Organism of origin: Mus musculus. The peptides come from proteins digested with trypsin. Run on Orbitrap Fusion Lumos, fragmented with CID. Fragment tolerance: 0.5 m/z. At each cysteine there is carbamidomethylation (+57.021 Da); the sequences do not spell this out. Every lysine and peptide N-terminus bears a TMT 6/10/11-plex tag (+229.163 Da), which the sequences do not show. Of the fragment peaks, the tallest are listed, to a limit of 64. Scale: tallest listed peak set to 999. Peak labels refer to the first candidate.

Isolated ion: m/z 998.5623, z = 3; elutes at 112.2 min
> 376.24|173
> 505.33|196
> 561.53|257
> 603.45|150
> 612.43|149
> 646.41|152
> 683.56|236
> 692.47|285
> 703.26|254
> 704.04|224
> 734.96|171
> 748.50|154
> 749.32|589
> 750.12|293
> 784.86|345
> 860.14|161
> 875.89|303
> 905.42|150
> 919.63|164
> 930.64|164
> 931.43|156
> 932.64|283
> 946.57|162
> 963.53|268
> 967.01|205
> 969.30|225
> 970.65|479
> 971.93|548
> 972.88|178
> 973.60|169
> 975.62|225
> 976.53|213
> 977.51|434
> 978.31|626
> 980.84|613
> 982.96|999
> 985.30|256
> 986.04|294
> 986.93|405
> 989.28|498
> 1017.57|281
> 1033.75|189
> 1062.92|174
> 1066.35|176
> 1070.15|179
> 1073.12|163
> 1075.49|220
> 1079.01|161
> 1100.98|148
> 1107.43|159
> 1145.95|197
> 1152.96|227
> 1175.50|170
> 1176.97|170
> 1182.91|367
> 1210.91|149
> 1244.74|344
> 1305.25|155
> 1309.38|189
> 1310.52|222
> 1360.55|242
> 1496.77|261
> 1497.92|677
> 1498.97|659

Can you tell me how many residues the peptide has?
Residues: 24.

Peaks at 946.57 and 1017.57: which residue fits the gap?
Spacing 71.00 -> alanine (A), residue mass 71.04.

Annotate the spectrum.
376.24 y1 | 505.33 b7^2 | 612.43 b9^2 | 646.41 y4 | 749.32 y13^2 or b11^2 | 875.89 b14^2 | 932.64 b15^2 | 946.57 y7 | 989.28 b16^2 | 1017.57 y8 | 1075.49 b18^2 | 1244.74 y10 | 1496.77 b11 | 1497.92 y13 | 1498.97 y13 iso1

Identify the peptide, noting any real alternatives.
#1 GVPLEHFITCIPGVNIATAQNGVK [confident, 99%]

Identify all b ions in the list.
b7, b9, b11, b14, b15, b16 and b18.

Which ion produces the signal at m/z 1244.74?
The ion y10 accounts for m/z 1244.74: the last 10 residues (NIATAQNGVK), charge 1+.